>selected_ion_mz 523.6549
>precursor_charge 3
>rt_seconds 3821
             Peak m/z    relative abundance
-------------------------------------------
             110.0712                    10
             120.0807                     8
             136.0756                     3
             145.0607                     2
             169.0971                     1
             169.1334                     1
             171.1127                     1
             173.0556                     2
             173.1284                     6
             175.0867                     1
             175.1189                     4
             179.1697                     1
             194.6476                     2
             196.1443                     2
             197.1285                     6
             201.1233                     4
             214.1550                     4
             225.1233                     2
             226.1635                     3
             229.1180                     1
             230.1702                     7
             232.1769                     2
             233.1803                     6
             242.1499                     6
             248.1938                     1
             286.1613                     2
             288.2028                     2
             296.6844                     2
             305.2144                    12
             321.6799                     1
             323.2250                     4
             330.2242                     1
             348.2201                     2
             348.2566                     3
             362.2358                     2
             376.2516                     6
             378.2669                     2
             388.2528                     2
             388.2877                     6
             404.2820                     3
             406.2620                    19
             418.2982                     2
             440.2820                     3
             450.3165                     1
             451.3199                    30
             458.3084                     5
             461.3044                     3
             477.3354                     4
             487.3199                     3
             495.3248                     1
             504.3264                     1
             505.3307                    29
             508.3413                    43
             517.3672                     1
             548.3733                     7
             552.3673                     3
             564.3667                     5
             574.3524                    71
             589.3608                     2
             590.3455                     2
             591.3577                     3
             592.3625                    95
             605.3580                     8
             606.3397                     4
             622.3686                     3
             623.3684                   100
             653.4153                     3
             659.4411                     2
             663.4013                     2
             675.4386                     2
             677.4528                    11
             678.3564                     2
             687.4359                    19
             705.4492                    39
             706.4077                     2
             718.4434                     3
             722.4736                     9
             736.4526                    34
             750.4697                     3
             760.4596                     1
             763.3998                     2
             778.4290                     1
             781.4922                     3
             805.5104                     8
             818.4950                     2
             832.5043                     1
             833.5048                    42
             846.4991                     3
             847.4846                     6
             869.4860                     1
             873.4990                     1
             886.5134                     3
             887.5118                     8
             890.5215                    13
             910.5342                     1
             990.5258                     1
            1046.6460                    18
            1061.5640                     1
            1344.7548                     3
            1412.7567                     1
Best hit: [TMTpro]-TVSLQIDGK[TMTpro]
How sure: 99%
Runners-up: none found
Mods: a TMTpro tag on the N-terminus and a TMTpro tag on K9; Chemical formula: C57[13C]14H123N13[15N]4O21; Theoretical neutral mass: 1567.9431 Da; Matched intensity: 74%; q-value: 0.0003
Ions assigned: 451.3199 [y_1 +K[TMTpro]], 226.1635 [y_1 2+], 508.3413 [y_2 +G], 623.3684 [y_3 +D], 736.4526 [y_4 +I], 406.2620 [b_1 +[TMTpro]-T], 505.3307 [b_2 +V], 592.3625 [b_3 +S], 705.4492 [b_4 +L], 833.5048 [b_5 +Q], 605.3580 [y_3-H2O], 606.3397 [y_3-NH3], 718.4434 [y_4-H2O], 846.4991 [y_5-H2O], 847.4846 [y_5-NH3], 487.3199 [b_2-H2O], 574.3524 [b_3-H2O], 687.4359 [b_4-H2O], 378.2669 [a_1], 477.3354 [a_2], 564.3667 [a_3], 677.4528 [a_4], 805.5104 [a_5], 145.0607 [internal DG-CO], 173.0556 [internal DG], 173.1284 [internal SL-CO], 201.1233 [internal SL], 214.1550 [internal LQ-CO], 229.1180 [internal ID], 242.1499 [internal LQ], 305.2144 [tag ion]

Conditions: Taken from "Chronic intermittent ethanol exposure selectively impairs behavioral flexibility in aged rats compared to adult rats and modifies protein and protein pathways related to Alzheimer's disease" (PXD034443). The sample analysed here came from Rattus norvegicus. The sample: material: hippocampus; time: aged (70 weeks old at start); tmt mix: ethanol gavage and water gavage rats; fraction: 8. Protein cleavage by trypsin. Instrument: Q Exactive HF.